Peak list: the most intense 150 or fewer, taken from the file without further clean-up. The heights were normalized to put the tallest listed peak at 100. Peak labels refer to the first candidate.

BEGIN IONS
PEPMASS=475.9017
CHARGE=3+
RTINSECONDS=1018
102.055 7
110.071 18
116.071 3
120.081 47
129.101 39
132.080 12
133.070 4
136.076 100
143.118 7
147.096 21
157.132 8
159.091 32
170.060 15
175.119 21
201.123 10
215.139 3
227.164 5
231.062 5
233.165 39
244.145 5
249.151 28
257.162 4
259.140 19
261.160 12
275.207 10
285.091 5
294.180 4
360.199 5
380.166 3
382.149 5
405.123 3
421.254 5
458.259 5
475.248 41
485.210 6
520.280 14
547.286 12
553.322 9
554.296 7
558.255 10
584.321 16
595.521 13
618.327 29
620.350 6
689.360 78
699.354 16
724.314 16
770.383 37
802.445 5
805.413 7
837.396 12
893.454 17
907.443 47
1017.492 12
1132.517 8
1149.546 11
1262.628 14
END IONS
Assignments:
- 175.119: y1 +R
- 421.254: y3 +FV
- 584.321: y4 +Y
- 699.354: y5 +D
- 770.383: y6 +A
- 907.443: y7 +H
- 1149.546: y9 +NQ
- 1262.628: y10 +L
- 257.162: y2-NH3
- 1017.492: y8-H2O
- 1132.517: y9-NH3
- 380.166: int NQH
- 110.071: imm. H
- 120.081: imm. F
- 136.076: imm. Y
Peptide call: YLNQHADYFVR
ID confidence: 0.99
Mods: none; Chemical formula: C66H92N18O18; Theoretical neutral mass: 1424.6837 Da; Error: -0.3 ppm; Intensity explained: 38%; Cleavages seen: 8 of 10; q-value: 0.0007; Measured neutral mass: 1424.683 Da; Order taken from the database: N3-Q4, F9-V10

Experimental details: Peptides were produced with trypsin as the protease.